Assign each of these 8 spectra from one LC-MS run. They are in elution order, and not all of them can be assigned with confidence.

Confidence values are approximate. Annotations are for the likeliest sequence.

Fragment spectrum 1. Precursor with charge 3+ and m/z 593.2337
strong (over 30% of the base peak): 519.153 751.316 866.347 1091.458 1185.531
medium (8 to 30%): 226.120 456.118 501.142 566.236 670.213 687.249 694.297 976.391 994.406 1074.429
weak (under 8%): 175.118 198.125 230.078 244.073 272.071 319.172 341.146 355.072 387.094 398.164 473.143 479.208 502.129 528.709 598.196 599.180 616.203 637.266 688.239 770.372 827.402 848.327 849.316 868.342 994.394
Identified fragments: y1 = 175.118 | y9 = 866.347 | y10 = 994.406 | y11 = 1091.458 | b4 = 519.153 | b5 = 616.203 | b6 = 687.249 | y9-17 = 849.316 | y10-18 = 976.391 | y11-17 = 1074.429 | b2-18 = 272.071 | b3-18 = 387.094 | b4-18 = 501.142 | b4-17 = 502.129 | b5-18 = 598.196 | b5-17 = 599.180 | b6-17 = 670.213 | internal-PQ-28 = 198.125 | internal-PQ = 226.120 | internal-DN = 230.078
Proposed peptide: EC[+57.0215]DNPAPQNGGASC[+47.9847]PGR (very low)
Neutral mass: 1776.679 Da

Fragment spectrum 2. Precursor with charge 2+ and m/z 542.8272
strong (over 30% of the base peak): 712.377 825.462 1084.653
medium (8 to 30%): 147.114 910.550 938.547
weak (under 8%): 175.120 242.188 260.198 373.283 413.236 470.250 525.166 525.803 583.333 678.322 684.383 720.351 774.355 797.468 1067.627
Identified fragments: y1 = 147.114 | y2 = 260.198 | y3 = 373.283 | b4 = 470.250 | b5 = 583.333 | b6 = 712.377 | b7 = 825.462 | b7(2+) = 413.236 | b8 = 938.547 | y2-18 = 242.188 | a6 = 684.383 | a7 = 797.468 | a8 = 910.550 | precursor = 1084.653
Proposed peptide: [+57.0215]-RQGALELIK (low)
Neutral mass: 1083.640 Da

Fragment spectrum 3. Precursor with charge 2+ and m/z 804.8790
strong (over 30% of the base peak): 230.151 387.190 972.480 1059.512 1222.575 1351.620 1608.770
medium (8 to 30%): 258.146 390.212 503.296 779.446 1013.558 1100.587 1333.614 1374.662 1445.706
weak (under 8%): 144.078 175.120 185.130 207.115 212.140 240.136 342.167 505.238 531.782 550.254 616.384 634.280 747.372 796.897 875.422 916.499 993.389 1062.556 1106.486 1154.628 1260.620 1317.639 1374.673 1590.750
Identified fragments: y1 = 175.120 | y4 = 390.212 | y5 = 505.238 | y6 = 634.280 | y7 = 747.372 | y8 = 875.422 | y9 = 972.480 | y10 = 1059.512 | y11 = 1222.575 | y12 = 1351.620 | b2 = 258.146 | b3 = 387.190 | b4 = 550.254 | y12-18 = 1333.614 | b2-18 = 240.136 | a2 = 230.151
Proposed peptide: [+57.0215]-SIEYSPQLEDAGSR (low)
Neutral mass: 1607.743 Da

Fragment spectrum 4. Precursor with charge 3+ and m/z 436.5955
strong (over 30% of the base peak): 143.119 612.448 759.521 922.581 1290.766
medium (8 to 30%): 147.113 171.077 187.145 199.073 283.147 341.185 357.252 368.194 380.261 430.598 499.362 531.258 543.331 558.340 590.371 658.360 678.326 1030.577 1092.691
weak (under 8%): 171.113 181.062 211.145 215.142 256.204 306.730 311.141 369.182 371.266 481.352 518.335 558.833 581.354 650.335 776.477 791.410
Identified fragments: y1 = 147.113 | y3 = 357.252 | y4 = 499.362 | y5 = 612.448 | y5(2+) = 306.730 | y6 = 759.521 | y6(2+) = 380.261 | y7 = 922.581 | y8(2+) = 518.335 | y9 = 1092.691 | y10(2+) = 590.371 | y4-18 = 481.352 | y10-18(2+) = 581.354 | b2-17 = 199.073 | b4-18 = 368.194 | b4-17 = 369.182 | b5-18 = 531.258 | b6-18 = 678.326 | b7-18 = 791.410 | b9-18 = 1030.577 | precursor-18(3+) = 430.598 | internal-GL-28 = 143.119 | internal-GL = 171.113 | internal-PL = 211.145 | internal-IK[+14.0157] = 256.204 | internal-YF-28 = 283.147 | internal-YF = 311.141
Proposed peptide: QSGLYFIK[+14.0157]PLK (medium); or QSGLYFIKPLK[+14.0157] (very low)
Localization is not certain.
Protein's organism: Homo sapiens
Neutral mass: 1306.765 Da

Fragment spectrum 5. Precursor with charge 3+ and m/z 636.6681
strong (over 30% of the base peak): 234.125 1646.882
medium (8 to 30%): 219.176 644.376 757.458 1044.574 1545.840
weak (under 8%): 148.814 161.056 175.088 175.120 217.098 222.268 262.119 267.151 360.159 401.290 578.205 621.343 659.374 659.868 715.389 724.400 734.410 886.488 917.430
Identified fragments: y1 = 175.120 | y3 = 401.290 | y5 = 644.376 | y6 = 757.458 | y7 = 886.488 | y9 = 1044.574 | y11(2+) = 659.374 | y13 = 1545.840 | y14 = 1646.882 | b2 = 262.119 | b6-18 = 715.389 | a2 = 234.125
Proposed peptide: NFTVEK[+14.0157]MSAEINEIIR (fairly high)
Bond coverage: 9 of 15
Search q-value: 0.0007
Protein's organism: Homo sapiens
Neutral mass: 1906.982 Da

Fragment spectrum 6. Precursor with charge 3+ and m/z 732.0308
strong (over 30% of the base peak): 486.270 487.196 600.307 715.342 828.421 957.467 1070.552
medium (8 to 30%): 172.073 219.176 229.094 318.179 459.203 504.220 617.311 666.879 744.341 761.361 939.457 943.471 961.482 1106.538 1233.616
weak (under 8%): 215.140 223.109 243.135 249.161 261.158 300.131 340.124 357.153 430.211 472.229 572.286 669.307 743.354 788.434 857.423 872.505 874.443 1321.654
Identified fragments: y2 = 261.158 | y3 = 318.179 | y5 = 486.270 | y6 = 600.307 | y7 = 715.342 | y8 = 828.421 | y9 = 957.467 | y10 = 1070.552 | y11 = 1233.616 | b2 = 172.073 | b3 = 229.094 | b4 = 300.131 | b5 = 357.153 | b6 = 504.220 | b7 = 617.311 | b9 = 761.361 | b10 = 874.443 | b11 = 961.482 | y9-18 = 939.457 | b9-18 = 743.354 | b11-18 = 943.471 | b12-18 = 1106.538 | internal-LE-28 = 215.140 | internal-LE = 243.135
Proposed peptide: [+57.0215]-GGGAGFISGLSYLELDNPAGNK (low)
Neutral mass: 2193.071 Da

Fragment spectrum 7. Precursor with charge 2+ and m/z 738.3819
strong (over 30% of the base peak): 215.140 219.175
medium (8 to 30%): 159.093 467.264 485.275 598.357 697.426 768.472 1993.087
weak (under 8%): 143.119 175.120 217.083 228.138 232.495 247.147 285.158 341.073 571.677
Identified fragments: y2 = 215.140 | b2 = 228.138 | b3 = 285.158 | b5 = 485.275 | b6 = 598.357 | b7 = 697.426 | b8 = 768.472 | b5-18 = 467.264 | a1 = 143.119
Proposed peptide: [+57.0215]-LGGSLIVAFEGC[+57.0215]PV (medium)
Neutral mass: 1474.749 Da

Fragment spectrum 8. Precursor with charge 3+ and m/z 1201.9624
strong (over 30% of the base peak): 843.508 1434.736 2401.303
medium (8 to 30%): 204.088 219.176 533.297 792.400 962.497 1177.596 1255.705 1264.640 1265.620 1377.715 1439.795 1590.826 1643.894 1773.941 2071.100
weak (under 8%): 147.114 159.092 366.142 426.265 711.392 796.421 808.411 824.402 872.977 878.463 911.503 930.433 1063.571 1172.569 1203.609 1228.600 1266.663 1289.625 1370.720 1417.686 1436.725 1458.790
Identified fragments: y1 = 147.114 | y5 = 533.297 | y7 = 792.400 | y9 = 962.497 | y11 = 1177.596 | y12 = 1264.640 | y13 = 1377.715 | y14 = 1434.736 | y16 = 1590.826 | b7 = 843.508 | b11 = 1255.705 | b14 = 1643.894 | b18 = 2071.100 | b13-18 = 1439.795 | b15-17(2+) = 878.463 | W immonium = 159.092
Proposed peptide: K[+14.0157]QLQFALPDSLTTWEIQGVGISNTGIC[+57.0215]VADTVK (very low)
Neutral mass: 3602.865 Da

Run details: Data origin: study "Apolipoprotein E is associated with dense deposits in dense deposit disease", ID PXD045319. Sample organism: Homo sapiens. Sample details: material: laser-microdissected glomeruli (FFPE kidney biopsy); clinical group: dense deposit disease. Enzymatic digestion was performed using trypsin.